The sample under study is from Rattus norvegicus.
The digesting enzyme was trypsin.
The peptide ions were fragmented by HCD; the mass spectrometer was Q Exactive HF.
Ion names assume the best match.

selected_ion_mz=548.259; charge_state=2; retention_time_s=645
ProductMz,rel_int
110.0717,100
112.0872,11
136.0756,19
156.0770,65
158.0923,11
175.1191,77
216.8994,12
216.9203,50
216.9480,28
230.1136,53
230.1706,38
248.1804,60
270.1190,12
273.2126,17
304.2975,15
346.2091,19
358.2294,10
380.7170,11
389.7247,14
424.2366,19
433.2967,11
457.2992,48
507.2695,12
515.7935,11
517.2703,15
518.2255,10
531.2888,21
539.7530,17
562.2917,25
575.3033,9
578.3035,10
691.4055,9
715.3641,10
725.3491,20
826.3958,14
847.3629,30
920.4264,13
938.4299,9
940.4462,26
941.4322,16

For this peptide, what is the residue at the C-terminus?
H = histidine.

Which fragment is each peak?
- y1, 156.0770
- y2, 270.1190
- b3, 562.2917
- b4, 725.3491
- b5, 826.3958
- b6, 940.4462
- precursor-NH3^2+, 539.7530
- H immonium, 110.0717
- Y immonium, 136.0756
- whole tag, 230.1706

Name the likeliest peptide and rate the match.
(tmt)-TC(cam)AYTNH
Probability correct: 90%

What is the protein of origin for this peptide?
Glycogen phosphorylase, muscle form (Pygm, P09812), residues 372 to 378; the same sequence is also encoded elsewhere (other genes: 2).

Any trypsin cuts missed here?
Count: 0.

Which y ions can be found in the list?
y1 and y2.

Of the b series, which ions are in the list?
b3, b4, b5 and b6.